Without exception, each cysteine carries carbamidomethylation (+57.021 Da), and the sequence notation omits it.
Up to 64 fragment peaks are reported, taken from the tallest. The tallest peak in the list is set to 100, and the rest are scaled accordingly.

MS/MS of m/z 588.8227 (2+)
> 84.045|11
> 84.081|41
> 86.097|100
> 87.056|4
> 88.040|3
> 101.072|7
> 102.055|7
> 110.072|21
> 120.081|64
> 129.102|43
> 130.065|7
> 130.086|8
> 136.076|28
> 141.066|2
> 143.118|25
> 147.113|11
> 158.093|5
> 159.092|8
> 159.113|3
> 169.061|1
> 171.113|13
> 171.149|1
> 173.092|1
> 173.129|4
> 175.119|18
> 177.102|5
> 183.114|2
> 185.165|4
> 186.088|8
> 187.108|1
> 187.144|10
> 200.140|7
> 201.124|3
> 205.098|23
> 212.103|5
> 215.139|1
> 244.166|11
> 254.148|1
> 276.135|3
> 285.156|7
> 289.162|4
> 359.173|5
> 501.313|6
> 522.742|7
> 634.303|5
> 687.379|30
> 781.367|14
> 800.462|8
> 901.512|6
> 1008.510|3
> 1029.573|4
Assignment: FGATLGELVGGR 99%
Chemical formula: C52H85N15O16
Mass error: +0.8 ppm
Explained intensity: 56%
Cleavages seen: 8 of 11
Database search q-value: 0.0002
Observed mass: 1175.631 Da
Order not shown by the fragments: G6-E7, L8-V9
Explained peaks:
- 175.119: y1
- 289.162: y3
- 501.313: y5
- 687.379: y7
- 800.462: y8
- 901.512: y9
- 1029.573: y11
- 205.098: b2
- 276.135: b3
- 158.093: y1-NH3
- 359.173: b4-H2O
- 177.102: a2
- 143.118: int(LG-CO)
- 171.113: int(LG)
- 173.092: int(AT)
- 187.144: int(TL-CO)
- 215.139: int(TL)
- 84.045: imm E-H2O
- 86.097: imm L/I
- 102.055: imm E
- 120.081: imm F

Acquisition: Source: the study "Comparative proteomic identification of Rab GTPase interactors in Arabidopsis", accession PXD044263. organism=Arabidopsis thaliana. Sample conditions: strain: Col-0; material: roots; treatment: naphthyl acetic acid; dose: 5 µM; time: 3 days after treatment (17 days growth); medium: 0.3x Murashige and Skoog, 1% sucrose, liquid; extract: anti-GFP co-immunoprecipitation of crosslinked microsomes. The digest was prepared with trypsin. Run on Q Exactive.